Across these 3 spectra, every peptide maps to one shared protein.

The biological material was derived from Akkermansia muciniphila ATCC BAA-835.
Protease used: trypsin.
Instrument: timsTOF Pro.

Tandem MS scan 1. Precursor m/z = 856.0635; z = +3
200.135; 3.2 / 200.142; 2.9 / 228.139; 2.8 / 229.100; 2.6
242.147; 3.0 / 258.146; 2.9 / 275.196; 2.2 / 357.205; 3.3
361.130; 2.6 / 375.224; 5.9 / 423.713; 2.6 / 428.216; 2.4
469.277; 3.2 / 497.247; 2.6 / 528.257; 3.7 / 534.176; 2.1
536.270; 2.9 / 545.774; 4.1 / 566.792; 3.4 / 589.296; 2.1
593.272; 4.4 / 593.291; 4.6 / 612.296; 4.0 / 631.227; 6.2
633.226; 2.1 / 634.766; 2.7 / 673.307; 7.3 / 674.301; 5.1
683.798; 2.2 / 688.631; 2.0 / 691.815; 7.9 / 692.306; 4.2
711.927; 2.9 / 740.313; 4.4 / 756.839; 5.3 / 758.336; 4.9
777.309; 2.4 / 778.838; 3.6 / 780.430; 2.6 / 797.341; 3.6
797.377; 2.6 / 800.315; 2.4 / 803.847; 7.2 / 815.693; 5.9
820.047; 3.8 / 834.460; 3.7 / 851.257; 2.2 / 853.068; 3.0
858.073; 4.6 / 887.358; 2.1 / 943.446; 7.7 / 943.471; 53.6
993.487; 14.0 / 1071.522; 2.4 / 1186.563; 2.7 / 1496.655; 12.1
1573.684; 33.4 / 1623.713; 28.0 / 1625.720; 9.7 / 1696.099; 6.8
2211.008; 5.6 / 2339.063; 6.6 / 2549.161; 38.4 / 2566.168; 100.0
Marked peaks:
mz,ion
200.142,a2
228.139,b2
258.146,y2-H2O
375.224,y3
423.713,y7²⁺
469.277,b4
497.247,b8²⁺
534.176,int(MC(+57.02)NQ)
536.270,y9²⁺
545.774,b9²⁺
593.291,y10²⁺
673.307,y11²⁺
778.838,y13-NH3²⁺
803.847,b13-NH3²⁺
943.471,y8
993.487,b8
1071.522,y9
1573.684,y13
1623.713,b13
2211.008,y18
2339.063,y19
2566.168,precursor
Suggested sequence: NIQLNHIC(+57.02)PMC(+57.02)NQPNDELVEK
Probability: 99%
Next best: n/a

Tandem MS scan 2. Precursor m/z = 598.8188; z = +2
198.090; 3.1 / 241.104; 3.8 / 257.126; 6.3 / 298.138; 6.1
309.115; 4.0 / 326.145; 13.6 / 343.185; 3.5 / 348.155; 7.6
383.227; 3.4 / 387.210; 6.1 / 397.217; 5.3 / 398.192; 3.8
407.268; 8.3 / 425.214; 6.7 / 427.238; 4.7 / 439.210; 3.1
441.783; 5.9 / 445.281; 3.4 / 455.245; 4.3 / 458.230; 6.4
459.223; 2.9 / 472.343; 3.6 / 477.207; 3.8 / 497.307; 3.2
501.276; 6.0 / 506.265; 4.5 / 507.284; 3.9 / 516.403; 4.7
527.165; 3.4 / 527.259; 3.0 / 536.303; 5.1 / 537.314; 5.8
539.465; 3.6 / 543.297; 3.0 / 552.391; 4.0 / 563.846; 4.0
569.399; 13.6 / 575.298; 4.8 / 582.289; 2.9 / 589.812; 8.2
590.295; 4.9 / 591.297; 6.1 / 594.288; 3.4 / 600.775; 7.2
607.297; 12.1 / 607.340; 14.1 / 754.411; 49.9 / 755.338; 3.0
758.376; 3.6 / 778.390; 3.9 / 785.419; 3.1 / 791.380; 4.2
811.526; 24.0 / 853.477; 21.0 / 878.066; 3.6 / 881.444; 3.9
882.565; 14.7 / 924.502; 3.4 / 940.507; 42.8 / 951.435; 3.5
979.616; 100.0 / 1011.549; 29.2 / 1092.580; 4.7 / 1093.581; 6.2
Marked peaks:
mz,ion
257.126,b3
326.145,b4-H2O
348.155,int(FAE)
407.268,y3
425.214,b5-H2O
427.238,y7²⁺
536.303,y4
589.812,precursor-H2O²⁺
590.295,b6
607.340,y5
754.411,y6
853.477,y7
940.507,y8
1011.549,y9
Suggested sequence: NAASVFAEFLK
Probability: 99%
Next best: n/a
Likely interfering peptide: AFPAELPLLVK (2+), giving y4 472.343, y5 569.399, y7 811.526, y8 882.565, y9 979.616

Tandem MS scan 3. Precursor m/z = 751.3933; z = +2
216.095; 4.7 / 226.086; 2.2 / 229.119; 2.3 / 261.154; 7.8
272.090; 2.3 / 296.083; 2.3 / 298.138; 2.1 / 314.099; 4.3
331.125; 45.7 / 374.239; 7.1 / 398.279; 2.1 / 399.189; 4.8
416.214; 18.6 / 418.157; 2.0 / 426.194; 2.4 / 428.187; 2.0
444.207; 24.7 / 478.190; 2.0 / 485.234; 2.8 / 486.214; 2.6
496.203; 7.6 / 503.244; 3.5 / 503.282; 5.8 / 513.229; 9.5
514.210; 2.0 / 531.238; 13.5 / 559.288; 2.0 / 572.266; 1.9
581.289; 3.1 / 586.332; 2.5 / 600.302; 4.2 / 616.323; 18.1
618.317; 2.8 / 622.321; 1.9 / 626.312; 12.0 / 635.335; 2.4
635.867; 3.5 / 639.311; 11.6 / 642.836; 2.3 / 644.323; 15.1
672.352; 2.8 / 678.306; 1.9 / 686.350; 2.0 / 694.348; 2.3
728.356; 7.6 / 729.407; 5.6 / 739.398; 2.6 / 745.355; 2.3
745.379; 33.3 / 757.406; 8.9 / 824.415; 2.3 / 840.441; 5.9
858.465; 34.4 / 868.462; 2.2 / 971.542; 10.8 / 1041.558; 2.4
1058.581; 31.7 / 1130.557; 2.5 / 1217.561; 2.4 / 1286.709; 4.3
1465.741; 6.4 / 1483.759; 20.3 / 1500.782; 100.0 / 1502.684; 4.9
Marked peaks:
mz,ion
216.095,b2
229.119,int(DI)
261.154,y2
314.099,b3-NH3
331.125,b3
374.239,y3
416.214,a4
426.194,b4-H2O
444.207,b4
485.234,int(LQNE)
503.244,a5
503.282,y4
513.229,b5-H2O
514.210,b5-NH3
531.238,b5
586.332,y10²⁺
600.302,y5-NH3
616.323,a6
626.312,b6-H2O
635.335,y11-NH3²⁺
644.323,b6
728.356,y6-NH3
729.407,a7
739.398,b7-H2O
745.379,y6
757.406,b7
858.465,y7
971.542,y8
1041.558,y9-NH3
1058.581,y9
Suggested sequence: SQDISLLQNEINK
Probability: 99%
Next best: n/a

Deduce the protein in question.
Rad50/SbcC-type AAA domain-containing protein (Amuc_0328, B2UMW2).

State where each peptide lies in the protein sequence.
SQDISLLQNEINK (299-311), NIQLNHICPMCNQPNDELVEK (348-368), NAASVFAEFLK (598-608).

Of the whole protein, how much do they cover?
45 of its 671 residues (7%).